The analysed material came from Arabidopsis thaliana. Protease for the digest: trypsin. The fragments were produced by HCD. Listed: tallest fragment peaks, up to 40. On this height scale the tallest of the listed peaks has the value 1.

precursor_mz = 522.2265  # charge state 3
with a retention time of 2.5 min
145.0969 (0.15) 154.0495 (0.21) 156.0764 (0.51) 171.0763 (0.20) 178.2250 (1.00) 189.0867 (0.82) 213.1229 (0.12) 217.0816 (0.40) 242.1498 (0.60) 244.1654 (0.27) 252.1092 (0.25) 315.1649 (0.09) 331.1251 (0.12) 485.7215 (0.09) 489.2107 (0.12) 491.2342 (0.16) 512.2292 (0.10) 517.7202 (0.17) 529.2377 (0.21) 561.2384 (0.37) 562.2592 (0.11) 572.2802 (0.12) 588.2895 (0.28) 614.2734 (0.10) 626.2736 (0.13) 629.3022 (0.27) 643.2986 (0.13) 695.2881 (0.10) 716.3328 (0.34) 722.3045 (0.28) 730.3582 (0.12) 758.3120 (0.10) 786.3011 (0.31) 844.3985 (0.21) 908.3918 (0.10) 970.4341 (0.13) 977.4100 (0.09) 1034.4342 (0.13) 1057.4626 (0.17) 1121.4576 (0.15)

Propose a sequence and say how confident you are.
1. SEGGISGGGM[+15.9949]SGGSGSKH, 99%

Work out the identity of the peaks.
mz,ion
156.08,y1
189.09,a2
217.08,b2
315.16,internal GGIS
331.13,b4
485.72,y12-CH4SO++
489.21,y11++
517.72,y12++
529.24,y13-CH4SO++
561.24,y13++
572.28,y6
629.30,y7
716.33,y8
970.43,y12-CH4SO
977.41,y11
1034.43,y12
1057.46,y13-CH4SO
1121.46,y13

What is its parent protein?
Tapetal oleosin GRP-17 (GRP17, Q9LY09), residues 402 to 419 (shared; other genes: 6).